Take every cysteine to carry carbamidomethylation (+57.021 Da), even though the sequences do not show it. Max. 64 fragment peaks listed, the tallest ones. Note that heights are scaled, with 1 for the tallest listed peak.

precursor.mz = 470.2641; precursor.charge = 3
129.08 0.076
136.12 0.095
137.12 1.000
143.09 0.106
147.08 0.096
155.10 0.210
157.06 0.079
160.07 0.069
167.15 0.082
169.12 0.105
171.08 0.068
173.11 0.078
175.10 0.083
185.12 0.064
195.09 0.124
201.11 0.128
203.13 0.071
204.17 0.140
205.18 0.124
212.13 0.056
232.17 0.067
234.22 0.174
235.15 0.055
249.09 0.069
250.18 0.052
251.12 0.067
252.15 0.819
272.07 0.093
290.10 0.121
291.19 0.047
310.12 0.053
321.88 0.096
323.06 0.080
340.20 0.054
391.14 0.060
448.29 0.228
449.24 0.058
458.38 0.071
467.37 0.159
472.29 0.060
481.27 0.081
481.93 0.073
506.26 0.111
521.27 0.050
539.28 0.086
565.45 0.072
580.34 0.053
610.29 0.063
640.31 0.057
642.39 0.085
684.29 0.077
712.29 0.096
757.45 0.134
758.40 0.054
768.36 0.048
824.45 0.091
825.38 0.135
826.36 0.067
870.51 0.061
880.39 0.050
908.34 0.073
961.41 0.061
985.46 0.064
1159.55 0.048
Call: K[Label:13C(6)15N(2)]ISSDLDGHPVPK[Label:13C(6)15N(2)] (confidence 0.99)
Theoretical neutral mass: 1407.7693 Da
Error: +0.8 ppm
Matched intensity: 51%
Bonds covered: 10 of 12
Source protein: Transketolase (TKT, P29401)
Residues: 102-114
Peak labels: 137.12 -> y1-H2O | 252.15 -> y2 | 448.29 -> y4 | 155.10 -> y1 | 234.22 -> y2-H2O | 757.45 -> y7 | 169.12 -> b3^2 | 321.88 -> y6^2 | 824.45 -> b8 | 539.28 -> b5 | 642.39 -> y6 | 481.27 -> b9^2 | 232.17 -> b2-H2O | 985.46 -> y9 | 961.41 -> b9 | 870.51 -> y8 | 472.29 -> b9-H2O^2 | 449.24 -> y4 M+1 | 758.40 -> y7 M+1 | 580.34 -> y11^2 | 1159.55 -> y11

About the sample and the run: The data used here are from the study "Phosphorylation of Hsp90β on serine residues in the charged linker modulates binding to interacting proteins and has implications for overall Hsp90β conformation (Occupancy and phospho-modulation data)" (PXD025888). Taxonomy: Homo sapiens. The instrument was Orbitrap Fusion. Low-resolution MS/MS; allow 0.5 m/z on fragment masses.